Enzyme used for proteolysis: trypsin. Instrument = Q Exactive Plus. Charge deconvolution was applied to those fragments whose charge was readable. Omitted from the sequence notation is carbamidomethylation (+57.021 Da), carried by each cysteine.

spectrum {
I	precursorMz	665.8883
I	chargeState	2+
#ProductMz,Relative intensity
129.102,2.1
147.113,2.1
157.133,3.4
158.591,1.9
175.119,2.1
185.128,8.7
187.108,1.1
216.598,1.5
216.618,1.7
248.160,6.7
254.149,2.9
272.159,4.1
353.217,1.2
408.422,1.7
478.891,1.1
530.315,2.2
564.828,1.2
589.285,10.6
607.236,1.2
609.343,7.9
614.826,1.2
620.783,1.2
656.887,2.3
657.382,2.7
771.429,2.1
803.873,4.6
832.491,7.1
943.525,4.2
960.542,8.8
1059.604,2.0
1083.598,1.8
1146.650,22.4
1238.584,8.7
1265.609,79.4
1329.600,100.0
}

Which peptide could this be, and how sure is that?
IASVQNTQKITK
Probability correct: 99%

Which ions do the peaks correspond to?
y(1)-H2O: 129.102
y(1): 147.113
a(2): 157.133
b(2): 185.128
y(2): 248.160
b(3)-H2O: 254.149
b(3): 272.159
b(4)-H2O: 353.217
y(9)^2+: 530.315
y(10)-H2O^2+: 564.828
y(11)^2+: 609.343
precursor-H2O^2+: 656.887
precursor-NH3^2+: 657.382
y(7): 832.491
y(8)-NH3: 943.525
y(8): 960.542
y(9): 1059.604
b(10): 1083.598
y(10): 1146.650

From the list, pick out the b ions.
b2, b3 and b10.

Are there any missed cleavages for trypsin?
Cleavage was missed after K9, for a total of 1.

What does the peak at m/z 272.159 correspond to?
The signal at m/z 272.159 is annotated b(3): the first 3 residues (IAS), charge 1+.